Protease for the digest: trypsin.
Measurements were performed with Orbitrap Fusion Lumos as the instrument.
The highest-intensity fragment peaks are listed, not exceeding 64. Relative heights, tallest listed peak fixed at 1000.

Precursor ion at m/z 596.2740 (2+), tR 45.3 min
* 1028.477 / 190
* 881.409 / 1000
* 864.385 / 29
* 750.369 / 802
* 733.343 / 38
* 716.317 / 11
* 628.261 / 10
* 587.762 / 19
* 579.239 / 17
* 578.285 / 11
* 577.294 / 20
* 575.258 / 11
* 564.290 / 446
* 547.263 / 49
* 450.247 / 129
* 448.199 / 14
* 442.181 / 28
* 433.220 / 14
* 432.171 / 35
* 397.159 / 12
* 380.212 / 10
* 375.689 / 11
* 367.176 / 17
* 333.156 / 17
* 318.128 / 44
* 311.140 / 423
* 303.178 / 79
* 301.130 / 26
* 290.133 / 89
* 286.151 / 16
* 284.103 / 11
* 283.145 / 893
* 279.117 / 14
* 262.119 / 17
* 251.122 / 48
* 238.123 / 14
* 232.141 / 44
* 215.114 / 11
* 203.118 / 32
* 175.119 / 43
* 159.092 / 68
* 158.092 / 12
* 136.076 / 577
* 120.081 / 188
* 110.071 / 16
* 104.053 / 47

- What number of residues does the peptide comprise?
  Length: 9 residues.

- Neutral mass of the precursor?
  Result 1190.533 Da; calc: (m/z − 1.00728) × 2.

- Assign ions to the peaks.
  175.119 y1 +R, 232.141 y2 +G, 303.178 y3 +A, 450.247 y4 +F, 564.290 y5 +N, 750.369 y6 +W, 375.689 y6++, 881.409 y7 +M, 1028.477 y8 +F, 311.140 b2 +YF, 442.181 b3 +M, 628.261 b4 +W, 158.092 y1-NH3, 215.114 y2-NH3, 286.151 y3-NH3, 433.220 y4-NH3, 547.263 y5-NH3, 733.343 y6-NH3, 367.176 y6-NH3++, 864.385 y7-NH3, 283.145 a2, 587.762 parent-NH3++, 251.122 int. FM-CO, 262.119 int. NF, 279.117 int. FM, 290.133 int. MW-CO, 301.130 int. WN, 318.128 int. MW, 333.156 int. NFA, 432.171 int. MWN, 448.199 int. WNF, 579.239 int. FMWN, 104.053 imm M, 120.081 imm F, 136.076 imm Y, 159.092 imm W

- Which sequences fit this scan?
  YFMWNFAGR
Confidence: high, 99%